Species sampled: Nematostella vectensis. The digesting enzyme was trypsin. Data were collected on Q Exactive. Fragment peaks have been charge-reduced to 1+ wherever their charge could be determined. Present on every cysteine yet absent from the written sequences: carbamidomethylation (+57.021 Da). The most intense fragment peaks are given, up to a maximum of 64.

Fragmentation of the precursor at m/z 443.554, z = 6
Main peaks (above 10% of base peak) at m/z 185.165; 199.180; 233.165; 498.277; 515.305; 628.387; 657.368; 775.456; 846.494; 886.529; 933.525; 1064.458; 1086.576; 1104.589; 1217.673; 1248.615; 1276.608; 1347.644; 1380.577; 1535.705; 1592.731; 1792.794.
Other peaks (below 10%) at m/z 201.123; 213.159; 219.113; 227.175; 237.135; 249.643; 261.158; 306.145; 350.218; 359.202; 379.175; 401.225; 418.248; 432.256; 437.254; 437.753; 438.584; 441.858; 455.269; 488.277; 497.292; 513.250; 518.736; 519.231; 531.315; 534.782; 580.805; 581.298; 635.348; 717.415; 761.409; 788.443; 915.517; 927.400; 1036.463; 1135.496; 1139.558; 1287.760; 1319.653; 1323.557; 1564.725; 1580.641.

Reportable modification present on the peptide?
No reportable modification.

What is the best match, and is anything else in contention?
LVHVCHQHGAHAMGGMSAFIPSRR
ID confidence: very strong

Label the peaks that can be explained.
185.165 [a(2)], 213.159 [b(2)], 219.113 [int AF], 233.165 [int FI-CO], 237.135 [int VH], 249.643 [y(4)-NH3++], 261.158 [int FI], 306.145 [int SAF], 350.218 [b(3)], 401.225 [y(3)-NH3], 418.248 [y(3)], 497.292 [y(4)-H2O], 498.277 [y(4)-NH3], 515.305 [y(4)], 580.805 [y(11)-H2O++], 581.298 [y(11)-NH3++], 628.387 [y(5)], 775.456 [y(6)], 846.494 [y(7)], 915.517 [y(8)-H2O], 933.525 [y(8)], 1139.558 [b(10)], 1248.615 [a(11)], 1276.608 [b(11)], 1319.653 [a(12)], 1347.644 [b(12)], 1535.705 [b(14)], 1564.725 [a(15)], 1592.731 [b(15)], 1792.794 [b(17)-H2O]

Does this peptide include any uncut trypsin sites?
Count: 1. Location: after R23.

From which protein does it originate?
Malate synthase (NEMVEDRAFT_v1g160432, A7RM90), residues 310 to 333.